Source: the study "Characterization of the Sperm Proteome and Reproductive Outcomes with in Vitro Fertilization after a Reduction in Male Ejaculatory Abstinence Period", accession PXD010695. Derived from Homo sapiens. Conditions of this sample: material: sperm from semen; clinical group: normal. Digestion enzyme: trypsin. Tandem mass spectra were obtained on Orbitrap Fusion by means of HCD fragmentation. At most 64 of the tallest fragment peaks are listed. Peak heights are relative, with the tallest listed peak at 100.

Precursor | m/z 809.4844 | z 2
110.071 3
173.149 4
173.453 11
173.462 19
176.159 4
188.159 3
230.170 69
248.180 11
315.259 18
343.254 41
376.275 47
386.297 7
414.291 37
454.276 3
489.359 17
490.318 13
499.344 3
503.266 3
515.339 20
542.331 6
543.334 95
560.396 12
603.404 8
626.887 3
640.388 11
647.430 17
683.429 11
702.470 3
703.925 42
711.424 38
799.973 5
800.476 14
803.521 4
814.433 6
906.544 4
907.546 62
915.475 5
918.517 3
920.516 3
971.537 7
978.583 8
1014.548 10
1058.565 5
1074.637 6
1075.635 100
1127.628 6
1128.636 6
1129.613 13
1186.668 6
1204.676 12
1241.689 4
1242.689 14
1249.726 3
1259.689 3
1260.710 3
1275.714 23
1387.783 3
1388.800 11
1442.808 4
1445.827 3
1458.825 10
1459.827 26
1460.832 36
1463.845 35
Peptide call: [TMT6plex]-LAQ[Deamidated]PAPYSAIK[TMT6plex] - 99%
Modified residues: a TMT 6/10/11-plex tag on the N-terminus, deamidation on Q3 and a TMT 6/10/11-plex tag on K11 | Molecular formula: C70[13C]8H126N14[15N]2O20 | Precursor mass error: -0.1 ppm | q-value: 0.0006 | From protein: Glyceraldehyde-3-phosphate dehydrogenase, testis-specific (GAPDHS, O14556) | Position in protein: 321-331 | Protein's organism: Homo sapiens | Order not fixed by the main ion series: P6-Y7
Fragment ions:
110.071 3 unassigned
173.149 4 unassigned
173.453 11 unassigned
173.462 19 unassigned
176.159 4 unassigned
188.159 3 unassigned
230.170 69 cleaved tag
248.180 11 unassigned
315.259 18 a1
343.254 41 b1
376.275 47 y1
386.297 7 a2
414.291 37 b2
454.276 3 y6^2+
489.359 17 y2
490.318 13 unassigned
499.344 3 unassigned
503.266 3 unassigned
515.339 20 a3
542.331 6 unassigned
543.334 95 b3
560.396 12 y3
603.404 8 unassigned
626.887 3 unassigned
640.388 11 b4
647.430 17 y4
683.429 11 a5
702.470 3 unassigned
703.925 42 unassigned
711.424 38 b5
799.973 5 unassigned
800.476 14 precursor-H2O^2+
803.521 4 unassigned
814.433 6 unassigned
906.544 4 unassigned
907.546 62 y6
915.475 5 unassigned
918.517 3 unassigned
920.516 3 unassigned
971.537 7 b7
978.583 8 y7
1014.548 10 unassigned
1058.565 5 b8
1074.637 6 unassigned
1075.635 100 y8
1127.628 6 unassigned
1128.636 6 unassigned
1129.613 13 b9
1186.668 6 y9-H2O
1204.676 12 y9
1241.689 4 unassigned
1242.689 14 b10
1249.726 3 unassigned
1259.689 3 unassigned
1260.710 3 unassigned
1275.714 23 y10
1387.783 3 unassigned
1388.800 11 unassigned
1442.808 4 unassigned
1445.827 3 unassigned
1458.825 10 unassigned
1459.827 26 unassigned
1460.832 36 unassigned
1463.845 35 unassigned